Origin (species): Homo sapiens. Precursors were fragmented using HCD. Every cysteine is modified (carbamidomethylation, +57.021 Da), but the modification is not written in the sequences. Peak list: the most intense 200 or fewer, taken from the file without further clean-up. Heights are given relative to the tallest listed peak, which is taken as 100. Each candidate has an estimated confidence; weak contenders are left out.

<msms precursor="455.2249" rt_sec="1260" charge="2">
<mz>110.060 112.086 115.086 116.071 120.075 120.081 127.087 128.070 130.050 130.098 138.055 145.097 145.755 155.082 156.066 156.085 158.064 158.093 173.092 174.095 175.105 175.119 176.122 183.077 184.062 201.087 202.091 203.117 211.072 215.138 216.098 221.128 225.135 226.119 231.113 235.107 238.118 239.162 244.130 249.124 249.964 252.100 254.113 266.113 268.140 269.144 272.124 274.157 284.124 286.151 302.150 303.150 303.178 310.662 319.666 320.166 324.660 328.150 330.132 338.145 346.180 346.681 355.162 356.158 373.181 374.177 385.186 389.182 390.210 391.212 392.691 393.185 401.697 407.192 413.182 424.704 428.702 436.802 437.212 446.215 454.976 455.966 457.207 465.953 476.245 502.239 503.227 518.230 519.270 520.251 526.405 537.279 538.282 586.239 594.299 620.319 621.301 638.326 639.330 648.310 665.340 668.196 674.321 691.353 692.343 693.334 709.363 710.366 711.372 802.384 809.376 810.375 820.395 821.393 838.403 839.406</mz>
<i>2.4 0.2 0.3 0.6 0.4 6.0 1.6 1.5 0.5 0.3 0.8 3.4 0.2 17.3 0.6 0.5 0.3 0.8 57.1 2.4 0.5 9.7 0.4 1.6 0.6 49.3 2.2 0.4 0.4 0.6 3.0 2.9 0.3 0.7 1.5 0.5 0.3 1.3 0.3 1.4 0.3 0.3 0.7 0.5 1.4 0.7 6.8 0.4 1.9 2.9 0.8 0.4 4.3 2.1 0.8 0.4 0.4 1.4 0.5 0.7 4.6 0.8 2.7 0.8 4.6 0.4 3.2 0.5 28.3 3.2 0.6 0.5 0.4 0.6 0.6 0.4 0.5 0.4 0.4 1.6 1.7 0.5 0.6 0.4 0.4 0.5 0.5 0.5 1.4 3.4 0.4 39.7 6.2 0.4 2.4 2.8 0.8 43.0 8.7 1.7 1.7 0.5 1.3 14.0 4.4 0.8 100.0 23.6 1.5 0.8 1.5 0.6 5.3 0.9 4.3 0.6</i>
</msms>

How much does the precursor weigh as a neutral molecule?
The neutral mass is 908.435 Da, from (m/z − 1.00728) × 2.

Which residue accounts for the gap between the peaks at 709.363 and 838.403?
Observed difference: 129.040. Matching residue: glutamate (E). Residue mass: 129.043.

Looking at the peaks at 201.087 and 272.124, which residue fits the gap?
That is a gap of 71.037, so it matches alanine (A) (residue mass 71.037).

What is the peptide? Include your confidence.
AEATFSQR [0.99]

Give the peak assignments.
mz,ion
709.363,y6
173.092,a2
201.087,b2
638.326,y5
537.279,y4
390.210,y3
710.366,y6 M+1
691.353,y6-H2O
175.119,y1
639.330,y5 M+1
272.124,b3
538.282,y4 M+1
120.081,Imm-F
820.395,y7-H2O
346.180,y6-H2O++
373.181,y3-NH3
692.343,y6-NH3
838.403,y7
303.178,y2
520.251,y4-NH3
391.212,y3 M+1
216.098,SQ internal
286.151,y2-NH3
221.128,TF-CO internal
620.319,y5-H2O
355.162,b4-H2O
174.095,a2 M+1
202.091,b2 M+1
310.662,y5-H2O++
183.077,b2-H2O
711.372,y6 M+2
231.113,TF-H2O internal
249.124,TF internal
519.270,y4-H2O
821.393,y7-H2O M+1
621.301,y5-NH3
319.666,y5++
346.681,y6-H2O++ M+1
158.093,y1-NH3
254.113,b3-H2O
407.192,ATFS internal
839.406,y7 M+1
235.107,FS internal
320.166,y5++ M+1
176.122,y1 M+1
244.130,a3
112.086,Imm-R-NH3